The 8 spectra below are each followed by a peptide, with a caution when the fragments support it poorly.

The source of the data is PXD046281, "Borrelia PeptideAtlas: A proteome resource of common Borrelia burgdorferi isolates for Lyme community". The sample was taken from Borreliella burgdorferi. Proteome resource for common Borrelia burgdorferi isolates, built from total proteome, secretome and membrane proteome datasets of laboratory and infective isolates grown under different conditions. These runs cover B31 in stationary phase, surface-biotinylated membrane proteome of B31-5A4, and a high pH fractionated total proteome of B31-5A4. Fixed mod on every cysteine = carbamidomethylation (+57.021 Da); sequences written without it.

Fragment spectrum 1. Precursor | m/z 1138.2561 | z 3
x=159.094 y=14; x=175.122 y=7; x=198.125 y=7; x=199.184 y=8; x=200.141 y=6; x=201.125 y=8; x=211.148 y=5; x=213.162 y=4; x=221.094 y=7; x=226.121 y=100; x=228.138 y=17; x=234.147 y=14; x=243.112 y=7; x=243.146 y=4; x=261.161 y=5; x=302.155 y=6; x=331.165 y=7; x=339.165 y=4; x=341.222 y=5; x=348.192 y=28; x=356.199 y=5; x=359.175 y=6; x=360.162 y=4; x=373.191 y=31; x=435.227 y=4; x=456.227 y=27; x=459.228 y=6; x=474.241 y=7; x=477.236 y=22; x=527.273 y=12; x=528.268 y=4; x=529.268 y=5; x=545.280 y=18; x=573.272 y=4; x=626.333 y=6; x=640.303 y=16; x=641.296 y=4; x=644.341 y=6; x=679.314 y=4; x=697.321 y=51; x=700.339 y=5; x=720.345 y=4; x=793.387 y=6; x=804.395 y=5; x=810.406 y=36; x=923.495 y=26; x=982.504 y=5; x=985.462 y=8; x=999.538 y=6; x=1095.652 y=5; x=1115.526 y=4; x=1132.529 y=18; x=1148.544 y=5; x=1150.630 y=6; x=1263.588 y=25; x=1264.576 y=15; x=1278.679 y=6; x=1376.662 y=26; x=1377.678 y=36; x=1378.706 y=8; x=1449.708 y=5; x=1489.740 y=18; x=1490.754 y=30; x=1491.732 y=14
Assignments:
198.125 → internal-PQ-CO
200.141 → internal-VQ-CO
211.148 → internal-IP
221.094 → internal-GY
226.121 → internal-PQ
228.138 → internal-VQ
234.147 → y2
243.112 → internal-QN
302.155 → internal-IGM
331.165 → y3-NH3
341.222 → internal-NII
348.192 → y3
356.199 → internal-QNI
359.175 → internal-GIGM
373.191 → internal-PQF
459.228 → y4-H2O
474.241 → internal-PQFT
477.236 → y4
529.268 → internal-HFML
545.280 → a6
573.272 → b6
640.303 → y5
641.296 → y5+i
644.341 → internal-PQFTAV
679.314 → y6-H2O
697.321 → y6
720.345 → b7
793.387 → y7-NH3
810.406 → y7
923.495 → y8
985.462 → b9
1115.526 → b10-NH3
1132.529 → b10
1150.630 → y10
1263.588 → b11
1264.576 → b11+i
1278.679 → y11
1376.662 → b12
1377.678 → b12+i
1489.740 → b13
1490.754 → b13+i
Proposed peptide: N(deam)GIGMVFQHFMLIPQFTAVQNIILGYENSK at M+2
Confidence: 75%
Not ruled out: N(deam)GIGMVFQHFMLIPQ(deam)FTAVQNIILGYENSK at M+1 (prob. 15%)

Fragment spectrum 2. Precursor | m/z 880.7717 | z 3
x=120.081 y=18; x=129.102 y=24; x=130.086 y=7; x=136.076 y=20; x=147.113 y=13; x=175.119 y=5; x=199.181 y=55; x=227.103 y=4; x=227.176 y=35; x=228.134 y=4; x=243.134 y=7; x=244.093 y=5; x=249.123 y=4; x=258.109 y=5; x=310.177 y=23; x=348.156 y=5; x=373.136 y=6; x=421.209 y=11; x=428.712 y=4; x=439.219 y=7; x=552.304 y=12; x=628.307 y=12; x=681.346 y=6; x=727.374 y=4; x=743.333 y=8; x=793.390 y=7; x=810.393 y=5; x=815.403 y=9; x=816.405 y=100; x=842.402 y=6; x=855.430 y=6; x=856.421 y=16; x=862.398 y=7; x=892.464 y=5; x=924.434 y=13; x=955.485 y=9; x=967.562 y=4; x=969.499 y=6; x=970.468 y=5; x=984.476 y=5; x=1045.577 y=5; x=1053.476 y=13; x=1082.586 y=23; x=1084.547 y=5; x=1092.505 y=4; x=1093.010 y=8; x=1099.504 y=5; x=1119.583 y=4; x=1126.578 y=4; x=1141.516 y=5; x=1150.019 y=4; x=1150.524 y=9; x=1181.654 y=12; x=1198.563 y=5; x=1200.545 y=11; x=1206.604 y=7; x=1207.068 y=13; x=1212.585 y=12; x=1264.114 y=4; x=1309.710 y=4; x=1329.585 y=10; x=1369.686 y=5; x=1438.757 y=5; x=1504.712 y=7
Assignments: none made
Proposed peptide: none found

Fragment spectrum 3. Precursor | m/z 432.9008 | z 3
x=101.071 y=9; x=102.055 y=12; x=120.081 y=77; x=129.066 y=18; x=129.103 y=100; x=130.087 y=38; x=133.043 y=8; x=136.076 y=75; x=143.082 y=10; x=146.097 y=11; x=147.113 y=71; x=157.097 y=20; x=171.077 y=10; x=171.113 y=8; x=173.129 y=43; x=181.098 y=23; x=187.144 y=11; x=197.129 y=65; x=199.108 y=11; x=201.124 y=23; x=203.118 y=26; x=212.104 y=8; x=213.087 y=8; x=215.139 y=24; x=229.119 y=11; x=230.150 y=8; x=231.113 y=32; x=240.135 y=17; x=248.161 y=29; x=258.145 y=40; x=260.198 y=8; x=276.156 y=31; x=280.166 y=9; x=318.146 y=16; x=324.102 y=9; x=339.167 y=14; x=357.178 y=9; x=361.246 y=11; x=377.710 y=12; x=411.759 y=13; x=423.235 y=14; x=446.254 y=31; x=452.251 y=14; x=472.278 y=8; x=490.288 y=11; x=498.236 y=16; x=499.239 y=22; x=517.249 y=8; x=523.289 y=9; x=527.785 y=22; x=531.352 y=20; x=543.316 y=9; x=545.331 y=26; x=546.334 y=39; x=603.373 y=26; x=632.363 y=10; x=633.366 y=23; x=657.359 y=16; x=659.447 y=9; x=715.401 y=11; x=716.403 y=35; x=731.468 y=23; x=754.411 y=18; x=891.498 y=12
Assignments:
102.055 → a1
129.103 → y1-H2O
130.087 → y1-NH3
133.043 → imm. C(cam)
136.076 → imm. Y
147.113 → y1
215.139 → a2
260.198 → y2
361.246 → y3
446.254 → y7²⁺
472.278 → y4-H2O
490.288 → y4
527.785 → y8²⁺
603.373 → y5
731.468 → y6
891.498 → y7
Proposed peptide: EIYCKLETLK
Confidence: 99%

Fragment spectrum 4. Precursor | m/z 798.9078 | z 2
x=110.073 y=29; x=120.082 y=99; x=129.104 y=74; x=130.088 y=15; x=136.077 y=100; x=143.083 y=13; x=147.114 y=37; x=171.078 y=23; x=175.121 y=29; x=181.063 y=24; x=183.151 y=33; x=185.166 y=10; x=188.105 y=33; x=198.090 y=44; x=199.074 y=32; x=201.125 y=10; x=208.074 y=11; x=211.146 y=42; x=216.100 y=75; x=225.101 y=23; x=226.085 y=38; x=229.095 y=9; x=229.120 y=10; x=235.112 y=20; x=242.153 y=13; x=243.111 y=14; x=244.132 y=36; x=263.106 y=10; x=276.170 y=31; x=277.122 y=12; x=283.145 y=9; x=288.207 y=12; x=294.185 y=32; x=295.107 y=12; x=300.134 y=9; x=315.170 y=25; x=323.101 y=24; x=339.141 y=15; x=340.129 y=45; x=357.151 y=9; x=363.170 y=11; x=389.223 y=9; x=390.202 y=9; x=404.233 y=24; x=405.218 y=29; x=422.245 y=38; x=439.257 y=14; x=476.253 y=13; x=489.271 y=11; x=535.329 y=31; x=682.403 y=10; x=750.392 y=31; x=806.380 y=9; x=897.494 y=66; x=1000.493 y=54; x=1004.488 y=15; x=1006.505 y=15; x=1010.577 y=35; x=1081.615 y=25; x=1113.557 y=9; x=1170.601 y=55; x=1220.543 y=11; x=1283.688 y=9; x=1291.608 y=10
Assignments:
120.082 → imm. F
129.104 → y1-H2O
130.088 → y1-NH3
147.114 → y1
188.105 → a2
198.090 → b2-H2O
199.074 → b2-NH3
216.100 → b2
242.153 → internal-AIG
276.170 → y2-H2O
294.185 → y2
363.170 → internal-GSAF
389.223 → internal-FLQ
404.233 → y3-H2O
405.218 → y3-NH3
422.245 → y3
535.329 → y4
682.403 → y5
897.494 → y8
1010.577 → y9
1081.615 → y10
Proposed peptide: NTNN(deam)AAIGSAFLQFK
Confidence: 60%
Not ruled out: NTN(deam)NAAIGSAFLQFK (prob. 35%)

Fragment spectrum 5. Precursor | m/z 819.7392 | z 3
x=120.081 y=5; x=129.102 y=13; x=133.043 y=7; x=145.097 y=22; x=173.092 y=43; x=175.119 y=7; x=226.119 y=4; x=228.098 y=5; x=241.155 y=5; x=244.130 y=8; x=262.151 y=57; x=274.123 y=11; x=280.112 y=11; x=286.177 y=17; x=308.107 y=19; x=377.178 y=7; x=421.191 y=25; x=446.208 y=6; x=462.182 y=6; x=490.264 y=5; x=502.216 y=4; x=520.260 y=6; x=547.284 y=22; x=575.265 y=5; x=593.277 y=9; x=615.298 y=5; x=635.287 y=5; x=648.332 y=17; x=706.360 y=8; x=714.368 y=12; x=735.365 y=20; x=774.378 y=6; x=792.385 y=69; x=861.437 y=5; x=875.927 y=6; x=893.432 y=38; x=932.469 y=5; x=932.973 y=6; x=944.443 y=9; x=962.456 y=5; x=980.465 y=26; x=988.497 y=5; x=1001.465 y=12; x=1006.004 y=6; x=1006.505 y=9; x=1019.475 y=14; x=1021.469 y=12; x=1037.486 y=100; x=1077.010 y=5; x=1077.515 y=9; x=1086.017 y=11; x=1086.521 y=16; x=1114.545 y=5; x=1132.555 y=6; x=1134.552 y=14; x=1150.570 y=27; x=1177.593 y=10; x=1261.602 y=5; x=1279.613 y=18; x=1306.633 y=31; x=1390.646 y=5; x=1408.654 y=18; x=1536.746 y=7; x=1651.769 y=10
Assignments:
120.081 → imm. F
133.043 → imm. C(cam)
145.097 → a2
173.092 → b2
175.119 → y1
244.130 → internal-DK
262.151 → y2
274.123 → internal-IC
280.112 → internal-CF-CO
286.177 → b3
308.107 → internal-CF
377.178 → y3
421.191 → internal-ICF
446.208 → b4
490.264 → y4
502.216 → internal-DKEE
520.260 → internal-CFLV
547.284 → y5
575.265 → b5-H2O
593.277 → b5
648.332 → y6
706.360 → b6
735.365 → y7
774.378 → y8-H2O
792.385 → y8
875.927 → y17²⁺
893.432 → y9
932.469 → y18²⁺
932.973 → y18²⁺+i
962.456 → y10-H2O
980.465 → y10
1006.004 → y19²⁺
1006.505 → y19²⁺+i
1019.475 → y11-H2O
1037.486 → y11
1077.010 → y20-H2O²⁺
1077.515 → y20-NH3²⁺
1086.017 → y20²⁺
1086.521 → y20²⁺+i
1132.555 → y12-H2O
1150.570 → y12
1177.593 → b10
1261.602 → y13-H2O
1279.613 → y13
1306.633 → b11
1390.646 → y14-H2O
1408.654 → y14
1536.746 → y15
1651.769 → y16
Proposed peptide: TAICFLVDKEEIGSTGSTGLDSR at M+1
Confidence: 99%

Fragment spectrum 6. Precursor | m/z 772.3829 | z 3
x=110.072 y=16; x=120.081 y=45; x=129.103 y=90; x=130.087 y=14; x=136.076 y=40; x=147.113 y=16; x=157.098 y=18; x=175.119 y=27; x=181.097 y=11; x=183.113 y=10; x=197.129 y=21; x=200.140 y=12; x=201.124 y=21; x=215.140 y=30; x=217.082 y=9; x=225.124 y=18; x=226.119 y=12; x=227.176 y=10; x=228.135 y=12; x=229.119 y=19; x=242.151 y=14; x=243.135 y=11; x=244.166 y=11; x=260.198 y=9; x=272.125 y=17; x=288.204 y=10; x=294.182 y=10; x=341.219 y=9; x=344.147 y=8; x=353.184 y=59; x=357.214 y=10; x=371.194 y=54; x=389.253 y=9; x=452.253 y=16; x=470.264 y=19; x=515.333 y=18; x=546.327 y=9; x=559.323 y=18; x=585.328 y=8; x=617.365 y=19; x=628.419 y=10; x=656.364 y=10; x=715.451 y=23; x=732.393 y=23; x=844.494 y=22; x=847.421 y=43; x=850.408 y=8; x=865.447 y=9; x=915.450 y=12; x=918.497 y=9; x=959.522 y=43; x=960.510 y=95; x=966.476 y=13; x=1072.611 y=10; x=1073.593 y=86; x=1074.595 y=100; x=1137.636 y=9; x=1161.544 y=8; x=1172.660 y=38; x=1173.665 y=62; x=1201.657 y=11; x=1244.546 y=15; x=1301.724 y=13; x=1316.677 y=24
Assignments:
175.119 → y1
243.135 → a2
288.204 → y2
515.333 → y4
628.419 → y5
715.451 → y6
844.494 → y7
865.447 → y15²⁺
959.522 → y8
966.476 → y17²⁺
1072.611 → y9
1201.657 → y10
1316.677 → y11
Proposed peptide: (ac)-LDLSDGNNKDEIDESINILR
Confidence: 99%

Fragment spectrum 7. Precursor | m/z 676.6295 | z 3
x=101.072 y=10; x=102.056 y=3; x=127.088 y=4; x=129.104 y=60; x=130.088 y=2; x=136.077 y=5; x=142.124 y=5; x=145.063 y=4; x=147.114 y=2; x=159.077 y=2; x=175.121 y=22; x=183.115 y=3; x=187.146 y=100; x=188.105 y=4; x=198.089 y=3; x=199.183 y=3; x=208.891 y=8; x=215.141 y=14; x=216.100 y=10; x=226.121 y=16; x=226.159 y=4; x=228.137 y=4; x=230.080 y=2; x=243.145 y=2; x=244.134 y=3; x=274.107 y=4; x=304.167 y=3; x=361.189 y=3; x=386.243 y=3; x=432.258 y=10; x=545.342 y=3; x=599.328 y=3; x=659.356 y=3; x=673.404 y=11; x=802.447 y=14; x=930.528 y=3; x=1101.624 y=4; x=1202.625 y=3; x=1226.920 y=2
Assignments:
101.072 → imm. Q
102.056 → imm. E
175.121 → y1
304.167 → y2
432.258 → y3
545.342 → y4
673.404 → y5
802.447 → y6
930.528 → y7
1101.624 → y9
Proposed peptide: (ac)-T(ph)T(ph)IINT(ph)GNKEQIKER at M+1
Confidence: 70%
Not ruled out: (ac)-T(ph)T(ph)IIN(deam)T(ph)GNKEQIKER (prob. 15%); (ac)-T(ph)T(ph)IINT(ph)GN(deam)KEQIKER (prob. 5%)

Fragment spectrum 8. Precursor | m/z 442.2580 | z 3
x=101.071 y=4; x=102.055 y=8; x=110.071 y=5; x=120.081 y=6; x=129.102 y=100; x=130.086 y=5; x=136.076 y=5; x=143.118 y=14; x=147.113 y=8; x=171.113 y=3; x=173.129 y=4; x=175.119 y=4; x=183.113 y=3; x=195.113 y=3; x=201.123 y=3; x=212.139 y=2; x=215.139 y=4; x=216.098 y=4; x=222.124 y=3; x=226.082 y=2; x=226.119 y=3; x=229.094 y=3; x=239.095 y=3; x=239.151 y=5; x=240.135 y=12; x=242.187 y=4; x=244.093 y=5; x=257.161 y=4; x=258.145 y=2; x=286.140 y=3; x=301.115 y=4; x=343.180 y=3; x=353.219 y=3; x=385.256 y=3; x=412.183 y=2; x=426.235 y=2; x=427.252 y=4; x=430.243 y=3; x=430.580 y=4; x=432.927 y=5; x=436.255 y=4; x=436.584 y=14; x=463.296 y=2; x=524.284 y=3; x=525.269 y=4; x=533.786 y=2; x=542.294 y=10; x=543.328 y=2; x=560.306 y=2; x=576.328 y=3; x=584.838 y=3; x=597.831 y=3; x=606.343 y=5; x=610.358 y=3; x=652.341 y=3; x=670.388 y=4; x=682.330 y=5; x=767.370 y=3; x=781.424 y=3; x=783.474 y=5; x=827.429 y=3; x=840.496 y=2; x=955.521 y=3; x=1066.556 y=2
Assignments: none made
Proposed peptide: no confident match